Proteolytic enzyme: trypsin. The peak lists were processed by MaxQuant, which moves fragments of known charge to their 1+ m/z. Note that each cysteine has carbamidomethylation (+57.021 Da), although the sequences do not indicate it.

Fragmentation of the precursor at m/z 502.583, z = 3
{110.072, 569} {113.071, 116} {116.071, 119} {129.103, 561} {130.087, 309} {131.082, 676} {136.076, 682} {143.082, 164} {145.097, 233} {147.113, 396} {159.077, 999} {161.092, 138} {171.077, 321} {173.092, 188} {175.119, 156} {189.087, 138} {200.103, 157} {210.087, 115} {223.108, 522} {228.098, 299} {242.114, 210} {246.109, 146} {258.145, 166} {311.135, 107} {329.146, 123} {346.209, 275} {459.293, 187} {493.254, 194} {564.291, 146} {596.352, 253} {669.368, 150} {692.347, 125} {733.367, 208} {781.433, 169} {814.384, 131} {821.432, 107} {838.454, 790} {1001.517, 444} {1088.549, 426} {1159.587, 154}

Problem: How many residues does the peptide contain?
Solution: 15 residues.

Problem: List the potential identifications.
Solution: TGSTASYGGQHLAQK
Reliability: 99%

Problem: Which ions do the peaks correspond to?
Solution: 110.07 -> H immonium, 129.10 -> y1-H2O, 130.09 -> y1-NH3, 131.08 -> a2, 136.08 -> Y immonium, 145.10 -> int(TA-CO), 147.11 -> y1, 159.08 -> b2, 161.09 -> int(ST-CO), 171.08 -> int(ST-H2O), 173.09 -> int(TA), 189.09 -> int(ST), 200.10 -> int(AQ), 228.10 -> b3-H2O, 246.11 -> b3, 258.15 -> y2-NH3, 329.15 -> b4-H2O, 346.21 -> y3, 459.29 -> y4, 596.35 -> y5, 781.43 -> y7, 821.43 -> y8-NH3, 838.45 -> y8, 1001.52 -> y9, 1088.55 -> y10, 1159.59 -> y11

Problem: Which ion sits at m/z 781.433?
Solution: At m/z 781.433: y7, corresponding to the last 7 residues (GQHLAQK), charge 1+.